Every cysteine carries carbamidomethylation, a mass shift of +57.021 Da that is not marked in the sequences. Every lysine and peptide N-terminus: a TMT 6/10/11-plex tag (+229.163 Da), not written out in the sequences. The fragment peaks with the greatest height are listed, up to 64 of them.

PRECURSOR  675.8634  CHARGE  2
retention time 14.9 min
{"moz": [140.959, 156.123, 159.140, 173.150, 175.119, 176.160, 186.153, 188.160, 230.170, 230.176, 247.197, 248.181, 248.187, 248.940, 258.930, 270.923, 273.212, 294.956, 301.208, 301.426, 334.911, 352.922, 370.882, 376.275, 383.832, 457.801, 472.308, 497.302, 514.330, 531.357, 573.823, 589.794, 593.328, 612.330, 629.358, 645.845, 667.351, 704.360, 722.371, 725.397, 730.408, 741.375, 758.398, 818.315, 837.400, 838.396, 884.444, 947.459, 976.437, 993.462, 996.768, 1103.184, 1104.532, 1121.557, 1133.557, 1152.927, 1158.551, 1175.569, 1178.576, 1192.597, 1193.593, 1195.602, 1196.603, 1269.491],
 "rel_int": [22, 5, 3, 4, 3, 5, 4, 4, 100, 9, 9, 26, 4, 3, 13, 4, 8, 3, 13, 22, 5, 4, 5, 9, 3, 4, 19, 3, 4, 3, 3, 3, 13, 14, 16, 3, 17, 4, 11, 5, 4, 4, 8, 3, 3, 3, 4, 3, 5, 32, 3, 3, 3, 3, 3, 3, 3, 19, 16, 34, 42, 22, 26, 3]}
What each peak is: 376.275: y1+ +K | 593.328: y3+ +GC | 722.371: y4+ +E | 837.400: y5+ +D | 301.208: b1+ +A | 514.330: b3+ +GR | 629.358: b4+ +D | 758.398: b5+ +E | 704.360: y4-H2O+ | 497.302: b3-NH3+ | 612.330: b4-NH3+ | 741.375: b5-NH3+ | 273.212: a1+ | 730.408: a5+ | 667.351: parent-NH3++ | 230.170: cleaved tag | 838.396: y5+ 13C
Rank 1: AGRDEGCK
Match probability: 0.99
Chemical formula: C49[13C]8H97N15[15N]2O18S
Precursor error: -0.4 ppm
Cleavages seen: 5 of 7
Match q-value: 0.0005
Observed mass: 1349.712 Da
Residues the ladder does not order: G2-R3, G6-C7

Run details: The sample is from Mus musculus. Sample conditions: run type: fraction series; material: hippocampus; time: 12 months of age; extract: RIPA-insoluble fraction (8 M urea, 2% SDS); tmt mix: wild type and N40K transgenic; fraction: 29. Cleaved with trypsin. Tandem mass spectra were obtained on Q Exactive HF by means of HCD fragmentation.